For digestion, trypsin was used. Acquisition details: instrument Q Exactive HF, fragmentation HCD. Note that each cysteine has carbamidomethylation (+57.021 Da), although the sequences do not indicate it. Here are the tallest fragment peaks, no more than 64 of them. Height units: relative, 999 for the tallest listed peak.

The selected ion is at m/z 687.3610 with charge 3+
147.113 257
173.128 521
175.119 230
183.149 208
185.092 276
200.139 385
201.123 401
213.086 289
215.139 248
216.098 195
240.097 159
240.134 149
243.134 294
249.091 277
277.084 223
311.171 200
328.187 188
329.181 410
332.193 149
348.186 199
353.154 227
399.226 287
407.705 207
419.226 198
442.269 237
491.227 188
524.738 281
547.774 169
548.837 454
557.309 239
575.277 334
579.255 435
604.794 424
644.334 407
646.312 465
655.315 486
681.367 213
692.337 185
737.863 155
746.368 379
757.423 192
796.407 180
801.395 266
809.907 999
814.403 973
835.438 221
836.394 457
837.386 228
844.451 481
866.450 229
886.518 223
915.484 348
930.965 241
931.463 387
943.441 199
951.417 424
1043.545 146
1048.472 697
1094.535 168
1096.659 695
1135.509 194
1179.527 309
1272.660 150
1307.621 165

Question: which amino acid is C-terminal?
Lysine (K)

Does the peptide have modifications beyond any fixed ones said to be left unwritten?
Nope.

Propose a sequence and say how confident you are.
#1 AKELPTLKDNDFINEGQK (very strong)

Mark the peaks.
147.113 -> y1, 200.139 -> b2, 311.171 -> b3-18, 329.181 -> b3, 332.193 -> y3, 442.269 -> b4, 575.277 -> y5, 801.395 -> y14-17(2+), 809.907 -> y14(2+), 835.438 -> y7, 866.450 -> y15(2+), 930.965 -> y16(2+), 931.463 -> y16(2+) isotope, 1179.527 -> y10, 1307.621 -> y11
Probable second peptide in the scan: TNHIGHTGYLNTVTVSPDGSLCASGGK, 4+, precursor 686.59. Ions: 216.098 -> b2, 348.186 -> y4, 353.154 -> b3, 419.226 -> y5, 579.255 -> y6, 692.337 -> y7, 836.394 -> y9, 951.417 -> y10, 1048.472 -> y11, 1094.535 -> b10, 1135.509 -> y12